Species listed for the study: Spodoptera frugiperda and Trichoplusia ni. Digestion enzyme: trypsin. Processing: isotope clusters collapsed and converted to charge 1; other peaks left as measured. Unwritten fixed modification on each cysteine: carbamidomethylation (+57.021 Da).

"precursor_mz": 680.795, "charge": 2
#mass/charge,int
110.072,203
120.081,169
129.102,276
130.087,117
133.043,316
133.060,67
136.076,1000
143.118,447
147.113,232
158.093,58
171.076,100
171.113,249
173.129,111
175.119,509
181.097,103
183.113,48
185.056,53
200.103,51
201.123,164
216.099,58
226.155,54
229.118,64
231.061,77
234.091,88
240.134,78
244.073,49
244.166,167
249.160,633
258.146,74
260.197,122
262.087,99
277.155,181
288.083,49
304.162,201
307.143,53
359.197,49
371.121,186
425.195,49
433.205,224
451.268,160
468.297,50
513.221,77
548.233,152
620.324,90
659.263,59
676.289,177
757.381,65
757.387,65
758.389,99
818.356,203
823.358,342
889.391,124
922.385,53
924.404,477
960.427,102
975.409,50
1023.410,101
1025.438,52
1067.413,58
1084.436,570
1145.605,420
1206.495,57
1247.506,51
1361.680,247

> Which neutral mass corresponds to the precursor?
Take the m/z, subtract 1.00728, multiply what remains by 2, and you get 1359.575 Da.

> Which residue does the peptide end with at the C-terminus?
Arginine [R].

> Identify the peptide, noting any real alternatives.
- LYCTFQDEER, probability 0.99

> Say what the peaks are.
120.081: Imm-F, 133.043: Imm-C(cam), 136.076: Imm-Y, 158.093: y1-NH3, 175.119: y1, 234.091: internal-CT-CO, 244.073: internal-CT-H2O, 249.160: a2, 262.087: internal-CT, 277.155: b2, 304.162: y2, 433.205: y3, 548.233: y4, 659.263: y5-NH3, 676.289: y5, 823.358: y6, 924.404: y7, 1067.413: y8-NH3, 1084.436: y8, 1247.506: y9

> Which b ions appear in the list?
b2.

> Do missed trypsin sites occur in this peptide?
Missed sites: 0.

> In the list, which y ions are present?
y1, y2, y3, y4, y5, y6, y7, y8 and y9.